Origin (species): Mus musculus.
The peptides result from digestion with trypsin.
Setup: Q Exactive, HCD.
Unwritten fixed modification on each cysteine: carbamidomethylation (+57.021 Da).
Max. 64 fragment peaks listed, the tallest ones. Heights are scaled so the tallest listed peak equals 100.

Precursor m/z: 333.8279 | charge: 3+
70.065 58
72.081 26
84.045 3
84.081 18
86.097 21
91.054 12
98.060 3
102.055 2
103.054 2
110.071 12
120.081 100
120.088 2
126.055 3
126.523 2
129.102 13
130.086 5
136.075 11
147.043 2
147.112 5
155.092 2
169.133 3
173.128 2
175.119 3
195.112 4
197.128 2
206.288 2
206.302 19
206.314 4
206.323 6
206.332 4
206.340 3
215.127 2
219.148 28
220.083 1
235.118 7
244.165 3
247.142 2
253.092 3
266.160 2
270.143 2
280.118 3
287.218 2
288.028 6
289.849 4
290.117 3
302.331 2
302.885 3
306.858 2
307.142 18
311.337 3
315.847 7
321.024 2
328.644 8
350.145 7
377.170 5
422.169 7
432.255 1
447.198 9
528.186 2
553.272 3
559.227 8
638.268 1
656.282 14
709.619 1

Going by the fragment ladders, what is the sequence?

Since the precursor at m/z 333.8279 has charge 3+, its neutral mass is 998.462 Da.

y series, reading in from the C-terminus, initial value water plus a proton (19.018):
y1 147.112: +128.094 = K
y2 307.142: +160.030 = C(+57.02)
y3 422.169: +115.027 = D
y4 559.227: +137.058 = H
y5 656.282: +97.055 = P
Subtract the last y ion from the whole peptide (MH+): 343.19 = unidentified residues

Sequence with mass gaps: [gap 343.19]PHDCK.

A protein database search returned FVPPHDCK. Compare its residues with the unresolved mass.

343.19 Da is FVP, whose residues add up to 343.190.
The peptide's calculated mass is 998.464 Da.

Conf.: 0.99
Fragment ions: 147.112 y1, 307.142 y2, 422.169 y3, 559.227 y4, 280.118 y4^2+, 656.282 y5, 328.644 y5^2+, 377.170 y6^2+, 247.142 b2, 129.102 y1-H2O, 130.086 y1-NH3, 290.117 y2-NH3, 638.268 y5-H2O, 219.148 a2, 169.133 internal VP-CO, 195.112 internal PP, 197.128 internal VP, 235.118 internal PH, 253.092 internal HD, 350.145 internal PHD, 447.198 internal PPHD, 70.065 immonium P, 72.081 immonium V, 84.081 immonium K-NH3, 110.071 immonium H, 120.081 immonium F